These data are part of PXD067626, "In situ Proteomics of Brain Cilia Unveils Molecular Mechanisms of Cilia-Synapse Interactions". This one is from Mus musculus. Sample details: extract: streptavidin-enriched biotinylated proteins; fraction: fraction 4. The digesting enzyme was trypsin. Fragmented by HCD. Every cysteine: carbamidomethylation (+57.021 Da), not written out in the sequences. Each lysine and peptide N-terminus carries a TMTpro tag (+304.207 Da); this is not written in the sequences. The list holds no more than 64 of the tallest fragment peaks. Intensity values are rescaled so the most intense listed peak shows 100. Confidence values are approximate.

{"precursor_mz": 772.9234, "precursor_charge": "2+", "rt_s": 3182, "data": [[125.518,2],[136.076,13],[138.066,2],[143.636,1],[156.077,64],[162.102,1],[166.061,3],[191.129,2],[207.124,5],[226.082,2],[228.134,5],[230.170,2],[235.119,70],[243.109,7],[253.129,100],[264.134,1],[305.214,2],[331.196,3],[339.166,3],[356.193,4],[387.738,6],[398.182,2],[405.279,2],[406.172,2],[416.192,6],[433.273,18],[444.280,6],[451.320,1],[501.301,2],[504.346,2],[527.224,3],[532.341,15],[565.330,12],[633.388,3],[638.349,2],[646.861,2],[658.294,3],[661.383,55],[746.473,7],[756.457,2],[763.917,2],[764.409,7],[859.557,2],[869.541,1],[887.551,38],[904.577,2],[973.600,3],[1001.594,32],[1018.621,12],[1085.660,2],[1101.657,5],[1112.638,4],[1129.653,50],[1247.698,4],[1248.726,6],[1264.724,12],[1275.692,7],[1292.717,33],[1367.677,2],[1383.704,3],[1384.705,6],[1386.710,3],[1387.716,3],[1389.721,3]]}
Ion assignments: y1 156.077, y2 253.129, y3 416.192, y5 658.294, b1 433.273, b2 532.341, b3 661.383, b5 887.551, b6 1001.594, b7 1129.653, b8 1292.717, y1-H2O 138.066, y2-H2O 235.119, y3-H2O 398.182, y4-NH3 527.224, b4-H2O 756.457, b5-H2O 869.541, b8-NH3 1275.692, a1 405.279, a2 504.346, a3 633.388, a5 859.557, a6 973.600, a7 1101.657, a8 1264.724, parent-H2O(2+) 763.917, parent-NH3(2+) 764.409, int. LN 228.134, int. NQ 243.109, int. LNQ 356.193, int. NQY 406.172, imm. Y 136.076, intact tag 305.214
Top candidate: QVEILNQYPH (99%)
Formula: C64[13C]7H110N16[15N]2O20 | Cleavages seen: 8 of 9 | Measured neutral mass: 1543.832 Da | Cleavage: one end was not made by the enzyme | Order not fixed by the main ion series: none